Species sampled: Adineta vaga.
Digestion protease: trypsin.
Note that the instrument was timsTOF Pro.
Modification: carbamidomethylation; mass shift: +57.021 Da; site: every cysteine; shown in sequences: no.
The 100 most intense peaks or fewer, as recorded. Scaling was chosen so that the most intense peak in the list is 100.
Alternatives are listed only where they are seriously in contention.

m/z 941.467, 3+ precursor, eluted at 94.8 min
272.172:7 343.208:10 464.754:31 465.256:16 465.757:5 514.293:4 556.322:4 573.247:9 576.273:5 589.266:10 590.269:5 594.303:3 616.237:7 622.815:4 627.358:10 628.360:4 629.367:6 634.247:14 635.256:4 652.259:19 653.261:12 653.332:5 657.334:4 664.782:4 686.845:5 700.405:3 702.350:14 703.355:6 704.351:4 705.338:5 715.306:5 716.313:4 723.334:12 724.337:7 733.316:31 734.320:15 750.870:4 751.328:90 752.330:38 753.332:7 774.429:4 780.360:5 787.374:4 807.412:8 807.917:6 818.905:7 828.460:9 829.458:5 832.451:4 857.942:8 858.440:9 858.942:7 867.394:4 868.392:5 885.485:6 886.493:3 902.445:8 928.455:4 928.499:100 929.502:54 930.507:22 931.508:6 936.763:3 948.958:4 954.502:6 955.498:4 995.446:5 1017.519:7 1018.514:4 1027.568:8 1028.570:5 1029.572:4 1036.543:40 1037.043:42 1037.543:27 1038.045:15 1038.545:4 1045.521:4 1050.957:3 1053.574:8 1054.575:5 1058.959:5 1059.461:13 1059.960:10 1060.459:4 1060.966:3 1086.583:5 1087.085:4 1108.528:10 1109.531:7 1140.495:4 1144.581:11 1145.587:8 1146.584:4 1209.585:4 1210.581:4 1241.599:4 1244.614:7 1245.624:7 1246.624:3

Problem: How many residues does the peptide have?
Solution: Residues: 28.

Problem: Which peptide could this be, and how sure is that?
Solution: SGSADSFVPFLTIGAQGCVPGFANVAPR (0.99)

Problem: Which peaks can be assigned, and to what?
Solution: 928.499 y9, 751.328 b8, 929.502 y9 iso1, 1037.043 y20++ iso1, 1036.543 y20++, 752.330 b8 iso1, 464.754 y9++, 733.316 b8-H2O, 1037.543 y20++ iso2, 930.507 y9 iso2, 652.259 b7, 465.256 y9++ iso1, 734.320 b8-H2O iso1, 1038.045 y20++ iso3, 634.247 b7-H2O, 723.334 a8, 653.261 b7 iso1, 627.358 y6, 343.208 y3, 1108.528 b11, 858.440 y17++ iso1, 857.942 y17++, 1027.568 y10, 807.412 y16++, 753.332 b8 iso2, 858.942 y17++ iso2, 1109.531 b11 iso1, 1245.624 y12 iso1, 272.172 y2, 1244.614 y12, 724.337 a8 iso1, 629.367 internal-PFLTIG, 807.917 y16++ iso1, 931.508 y9 iso3, 1028.570 y10 iso1, 465.757 y9++ iso2, 686.845 y13++, 995.446 b10, 635.256 b7-H2O iso1, 556.322 y5, 774.429 y7, 628.360 y6 iso1, 1210.581 b12 iso1, 514.293 y10++, 1029.572 y10 iso2, 750.870 y15++, 1209.585 b12, 622.815 y12++, 594.303 y11++, 1246.624 y12 iso2